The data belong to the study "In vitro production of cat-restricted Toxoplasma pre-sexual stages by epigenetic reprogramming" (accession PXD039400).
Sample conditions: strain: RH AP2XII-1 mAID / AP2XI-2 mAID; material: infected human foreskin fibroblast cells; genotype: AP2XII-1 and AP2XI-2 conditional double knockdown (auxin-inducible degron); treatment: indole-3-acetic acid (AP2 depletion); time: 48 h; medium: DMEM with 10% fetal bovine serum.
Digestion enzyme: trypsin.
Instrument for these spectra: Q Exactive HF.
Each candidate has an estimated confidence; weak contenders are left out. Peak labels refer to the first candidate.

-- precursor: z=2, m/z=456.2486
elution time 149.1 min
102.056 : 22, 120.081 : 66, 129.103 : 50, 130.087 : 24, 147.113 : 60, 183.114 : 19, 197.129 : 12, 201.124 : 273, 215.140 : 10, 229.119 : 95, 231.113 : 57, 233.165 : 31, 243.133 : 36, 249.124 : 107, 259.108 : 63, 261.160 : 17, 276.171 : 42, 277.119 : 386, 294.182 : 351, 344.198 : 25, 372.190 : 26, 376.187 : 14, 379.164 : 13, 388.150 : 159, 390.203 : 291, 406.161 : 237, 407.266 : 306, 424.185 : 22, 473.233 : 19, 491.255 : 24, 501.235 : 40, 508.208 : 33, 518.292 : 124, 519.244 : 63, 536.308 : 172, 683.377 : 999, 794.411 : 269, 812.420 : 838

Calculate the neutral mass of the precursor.
Mass (neutral) 910.483 Da, computed as (m/z − 1.00728) × 2.

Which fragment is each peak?
y(5) = 683.377, y(6) = 812.420, EF internal = 277.119, y(2) = 294.182, y(3) = 407.266, FEL internal = 390.203, a(2) = 201.124, y(6)-H2O = 794.411, EFE internal = 406.161, y(4) = 536.308, EFE-H2O internal = 388.150, EF-CO internal = 249.124, b(2) = 229.119, immonium F = 120.081, EFEL internal = 519.244, EF-H2O internal = 259.108, y(1) = 147.113, y(1)-H2O = 129.103, y(2)-H2O = 276.171, EL internal = 243.133, LF-CO internal = 233.165, FEL-H2O internal = 372.190, y(1)-NH3 = 130.087, immonium E = 102.056, LF internal = 261.160, b(3) = 376.187, EL-CO internal = 215.140

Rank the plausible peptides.
VEFELFK
Reliability: firm
Competing matches: none in contention

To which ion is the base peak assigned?
m/z 683.377 is labelled y(5), which refers to the last 5 residues (FELFK), charge 1+.

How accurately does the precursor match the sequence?
Calculation gives m/z 456.2473, hence an error of +2.9 ppm.

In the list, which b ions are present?
b2 and b3.

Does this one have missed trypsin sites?
No.